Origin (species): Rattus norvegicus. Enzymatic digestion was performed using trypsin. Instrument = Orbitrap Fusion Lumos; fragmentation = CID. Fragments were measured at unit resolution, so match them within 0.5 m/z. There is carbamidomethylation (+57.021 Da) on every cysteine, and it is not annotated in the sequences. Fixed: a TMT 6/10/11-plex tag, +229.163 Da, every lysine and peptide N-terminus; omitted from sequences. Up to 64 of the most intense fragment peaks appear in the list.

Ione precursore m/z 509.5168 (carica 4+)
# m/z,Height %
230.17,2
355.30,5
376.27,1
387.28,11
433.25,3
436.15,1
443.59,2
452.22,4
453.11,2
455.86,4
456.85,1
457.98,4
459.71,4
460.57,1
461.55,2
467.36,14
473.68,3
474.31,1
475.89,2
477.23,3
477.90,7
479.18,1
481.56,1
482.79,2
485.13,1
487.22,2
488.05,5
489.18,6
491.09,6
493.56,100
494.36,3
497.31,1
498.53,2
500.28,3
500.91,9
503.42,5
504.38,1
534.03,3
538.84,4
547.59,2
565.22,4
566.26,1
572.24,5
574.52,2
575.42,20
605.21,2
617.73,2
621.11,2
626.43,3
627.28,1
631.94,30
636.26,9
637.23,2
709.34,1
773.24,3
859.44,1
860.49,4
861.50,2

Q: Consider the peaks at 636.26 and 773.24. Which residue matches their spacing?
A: Gap of 136.98 observed, consistent with residue mass 137.06 for histidine (H).

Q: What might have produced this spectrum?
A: KTTNDMIHAENM(ox)R
Est. probability: 95%
Also possible: none

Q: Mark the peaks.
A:
387.28 y6++
467.36 b8+++
565.22 y4
566.26 y4 isotope
575.42 b6++
631.94 b7++
636.26 y5
637.23 y5 isotope
773.24 y6

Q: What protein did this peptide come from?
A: Moesin (Msn, O35763), residues 538 to 550.

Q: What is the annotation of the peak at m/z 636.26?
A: m/z 636.26 is identified as y5, representing the last 5 residues (AENMR), charge 1+.

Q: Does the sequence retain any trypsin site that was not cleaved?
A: n = 1; after K1.

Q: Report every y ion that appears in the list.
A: y4, y5 and y6.